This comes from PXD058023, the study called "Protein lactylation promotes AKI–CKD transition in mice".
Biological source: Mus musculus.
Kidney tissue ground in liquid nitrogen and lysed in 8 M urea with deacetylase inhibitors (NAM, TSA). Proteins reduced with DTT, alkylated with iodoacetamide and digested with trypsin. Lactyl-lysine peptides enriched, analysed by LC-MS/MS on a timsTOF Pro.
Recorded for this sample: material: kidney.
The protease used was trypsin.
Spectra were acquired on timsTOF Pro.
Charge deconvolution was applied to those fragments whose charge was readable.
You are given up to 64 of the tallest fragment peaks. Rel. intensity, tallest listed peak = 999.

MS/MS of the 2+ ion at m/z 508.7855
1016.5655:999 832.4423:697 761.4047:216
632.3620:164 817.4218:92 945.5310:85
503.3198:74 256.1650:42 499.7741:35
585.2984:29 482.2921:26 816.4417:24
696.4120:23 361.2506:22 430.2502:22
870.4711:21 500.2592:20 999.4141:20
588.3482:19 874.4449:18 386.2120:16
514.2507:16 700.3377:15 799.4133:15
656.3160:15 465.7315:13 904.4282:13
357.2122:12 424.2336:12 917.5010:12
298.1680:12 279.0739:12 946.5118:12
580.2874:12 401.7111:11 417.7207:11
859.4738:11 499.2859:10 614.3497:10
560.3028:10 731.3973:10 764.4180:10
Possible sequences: {"ALAEEAAK[+86.0368]K": 0.75, "ALAEEAAKK[+86.0368]": 0.10}
These differ only in where the modification sits.
Protein: Laminin subunit gamma-1 (Lamc1, P02468)
Species: Mus musculus
Measured neutral mass: 1015.556 Da
Identified fragments (first sequence): b3 at 256.1650 | int AAK[+86.0368] at 357.2122 | y2 at 361.2506 | precursor-H2O^2+ at 499.7741 | y4 at 503.3198 | b5 at 514.2507 | b6 at 585.2984 | y5-H2O at 614.3497 | y5 at 632.3620 | b7 at 656.3160 | y6 at 761.4047 | y7 at 832.4423 | b8 at 870.4711 | y8 at 945.5310 | precursor at 1016.5655